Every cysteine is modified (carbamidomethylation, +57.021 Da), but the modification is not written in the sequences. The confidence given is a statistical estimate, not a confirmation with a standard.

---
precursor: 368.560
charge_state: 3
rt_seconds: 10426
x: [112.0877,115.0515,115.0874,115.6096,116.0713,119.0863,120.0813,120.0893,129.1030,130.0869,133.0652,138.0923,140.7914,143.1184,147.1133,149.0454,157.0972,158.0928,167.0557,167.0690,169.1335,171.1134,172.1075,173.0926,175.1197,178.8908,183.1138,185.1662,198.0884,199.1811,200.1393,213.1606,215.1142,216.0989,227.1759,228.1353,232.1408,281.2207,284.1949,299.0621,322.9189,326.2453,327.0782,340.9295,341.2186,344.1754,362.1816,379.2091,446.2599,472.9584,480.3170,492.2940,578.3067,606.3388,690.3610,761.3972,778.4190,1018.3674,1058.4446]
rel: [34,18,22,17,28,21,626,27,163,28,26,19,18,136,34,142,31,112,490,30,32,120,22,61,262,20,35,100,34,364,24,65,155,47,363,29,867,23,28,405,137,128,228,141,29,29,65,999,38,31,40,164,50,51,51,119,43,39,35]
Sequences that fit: {"ILVATNLFGR": "99%"}
Mods: none; Monoisotopic mass: 1102.6499 Da; Share of listed intensity explained: 68%; Bond coverage: 7 of 9; Precursor neutral mass: 1102.658 Da; Order taken from the database: A4-T5
Identified fragments: y3 at 379.2091; y2 at 232.1408; imm F at 120.0813; a2 at 199.1811; b2 at 227.1759; y1 at 175.1197; y4 at 492.2940; y2-17 at 215.1142; int(VA-28) at 143.1184; b3 at 326.2453; int(VA) at 171.1134; y7-17 at 761.3972; y1-17 at 158.0928; int(LV-28) at 185.1662; int(LV) at 213.1606; y3-17 at 362.1816; int(AT) at 173.0926; y5 at 606.3388; y6-17 at 690.3610; int(TN) at 216.0989; y7 at 778.4190; b5-18 at 480.3170; int(TN-18) at 198.0884; imm R-17 at 112.0877; int(NL) at 228.1353; int(LVA) at 284.1949; int(NL-28) at 200.1393

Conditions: The sample was sourced from Homo sapiens. Conditions of this sample: strain: HEK293T; material: cells; method: Q Exactive, data-dependent MS/MS. Protein cleavage by trypsin. Ion dissociation was performed by HCD.